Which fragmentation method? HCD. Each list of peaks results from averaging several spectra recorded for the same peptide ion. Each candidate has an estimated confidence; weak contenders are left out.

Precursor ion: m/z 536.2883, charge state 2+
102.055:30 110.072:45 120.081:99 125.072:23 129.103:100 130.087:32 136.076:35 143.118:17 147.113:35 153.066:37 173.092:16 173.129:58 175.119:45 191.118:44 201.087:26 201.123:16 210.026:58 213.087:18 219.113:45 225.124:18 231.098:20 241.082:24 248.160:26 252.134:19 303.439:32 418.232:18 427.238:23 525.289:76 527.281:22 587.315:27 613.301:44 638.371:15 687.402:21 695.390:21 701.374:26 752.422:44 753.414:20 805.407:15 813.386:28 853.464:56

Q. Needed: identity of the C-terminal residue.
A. R = arginine.

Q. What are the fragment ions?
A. y1 +R at 175.119 | y5 at 525.289 | y6 +I at 638.371 | y7 +G at 695.390 | y8 +G at 752.422 | y9 +T at 853.464 | y9²⁺ at 427.238 | b2 +FA at 219.113 | y9-H2O²⁺ at 418.232 | a2 at 191.118 | prec-H2O²⁺ at 527.281 | internal AT at 173.092 | immonium H at 110.072 | immonium F at 120.081 | y8 isotope at 753.414

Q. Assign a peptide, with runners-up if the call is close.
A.
- FATGGIGGVHR: very high

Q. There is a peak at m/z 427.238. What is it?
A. m/z 427.238 is labelled y9²⁺, which refers to the last 9 residues (TGGIGGVHR), charge 2+.